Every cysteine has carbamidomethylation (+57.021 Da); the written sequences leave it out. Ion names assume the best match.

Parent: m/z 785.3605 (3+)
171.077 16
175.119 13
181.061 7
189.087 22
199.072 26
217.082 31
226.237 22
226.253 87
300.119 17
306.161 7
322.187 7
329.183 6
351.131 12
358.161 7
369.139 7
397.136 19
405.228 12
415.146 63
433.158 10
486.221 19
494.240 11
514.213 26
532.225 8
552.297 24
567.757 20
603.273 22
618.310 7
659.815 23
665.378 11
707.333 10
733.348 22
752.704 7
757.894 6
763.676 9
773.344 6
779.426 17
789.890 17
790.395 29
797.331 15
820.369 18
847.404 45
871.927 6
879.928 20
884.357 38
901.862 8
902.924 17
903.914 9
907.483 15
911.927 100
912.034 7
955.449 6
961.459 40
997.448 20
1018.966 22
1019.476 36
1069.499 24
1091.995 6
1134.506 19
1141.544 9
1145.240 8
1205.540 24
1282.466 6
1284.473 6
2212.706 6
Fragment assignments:
ion	m/z
y1	175.119
a2	189.087
b2-H2O	199.072
b2	217.082
b3-H2O	300.119
int IAH	322.187
int EDL	358.161
b4-H2O	415.146
b4	433.158
y4	494.240
b5-H2O	514.213
b5	532.225
y10 2+	567.757
y11 2+	603.273
y12 2+	659.815
y13 2+	733.348
y14-CH4SO 2+	757.894
y14 2+	789.890
y14 2+ isotope	790.395
y7	797.331
y15 2+	847.404
y16-CH4SO 2+	879.928
y8	884.357
y16-H2O 2+	902.924
y16 2+	911.927
y17 2+	961.459
y9	997.448
y18 2+	1018.966
y18 2+ isotope	1019.476
y19 2+	1069.499
y10	1134.506
y11-CH4SO	1141.544
y11	1205.540
Possible peptides:
1. ESTDVEDLFIAHISGMDTM[Oxidation]AR: 95%
Chemical formula: C98H156N26O37S2 | Monoisotopic mass: 2353.0566 Da | Precursor mass error: +1.3 ppm | Share of listed intensity explained: 67% | Bond coverage: 15 of 20 | Residues whose order the peaks leave open: E1-S2, G15-D17, T18-A20

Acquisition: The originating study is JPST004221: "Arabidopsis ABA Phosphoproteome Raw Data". Sample organism: Arabidopsis thaliana. The sample: strain: Col-0; genotype: wild type; material: shoot; treatment: abscisic acid (ABA); dose: 50 µM; time: 90 min; extract: phosphopeptide enrichment (HAMMOC). The protease used was trypsin. Instrument: Q Exactive, HCD.